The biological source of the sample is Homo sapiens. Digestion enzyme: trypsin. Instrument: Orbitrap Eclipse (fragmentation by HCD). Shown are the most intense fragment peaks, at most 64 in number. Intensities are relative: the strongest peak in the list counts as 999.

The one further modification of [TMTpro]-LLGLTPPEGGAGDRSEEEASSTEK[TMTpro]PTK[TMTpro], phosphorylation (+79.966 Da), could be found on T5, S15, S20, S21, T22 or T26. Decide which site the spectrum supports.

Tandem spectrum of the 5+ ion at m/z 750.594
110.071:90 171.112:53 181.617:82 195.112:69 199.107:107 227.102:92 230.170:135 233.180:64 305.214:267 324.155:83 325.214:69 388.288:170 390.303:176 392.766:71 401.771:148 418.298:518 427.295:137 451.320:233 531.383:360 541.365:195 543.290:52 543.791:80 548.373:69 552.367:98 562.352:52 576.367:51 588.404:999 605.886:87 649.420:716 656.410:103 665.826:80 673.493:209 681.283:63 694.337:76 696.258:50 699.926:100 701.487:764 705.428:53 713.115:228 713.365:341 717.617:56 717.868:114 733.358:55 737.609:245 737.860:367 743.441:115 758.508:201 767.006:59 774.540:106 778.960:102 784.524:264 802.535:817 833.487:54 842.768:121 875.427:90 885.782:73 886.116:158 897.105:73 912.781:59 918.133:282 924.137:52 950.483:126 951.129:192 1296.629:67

The modified residue is S15: [TMTpro]-LLGLTPPEGGAGDRS[Phospho]EEEASSTEK[TMTpro]PTK[TMTpro]. y8++ at 743.441 and y9++ at 778.960: consistent with S15, not with S20. There is a fit between y7++ at 699.926, y8++ at 743.441 and y9++ at 778.960 and S15, and none between y7++ at 699.926, y8++ at 743.441 and y9++ at 778.960 and S21. Agreement with y6++ at 656.410, y8++ at 743.441 and y9++ at 778.960 is found for S15 but not for T22.

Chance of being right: 95%
Annotation: b3 at 588.404; b5 at 802.535; b4 at 701.487; y3 at 649.420; b1 at 418.298; b2 at 531.383; cleaved tag at 305.214; b5-H2O at 784.524; y1 at 451.320; a4 at 673.493; y4++ at 541.365; a1 at 390.303; y8++ at 743.441; internal-TP at 199.107; a5 at 774.540; y6++ at 656.410; y9++ at 778.960; y7++ at 699.926; y2 at 552.367; internal-PE at 227.102; y19+++ at 875.427; y5++ at 605.886; internal-PPE at 324.155; internal-PP at 195.112; y3++ at 325.214; internal-LG at 171.112; internal-EK[TMTpro] at 562.352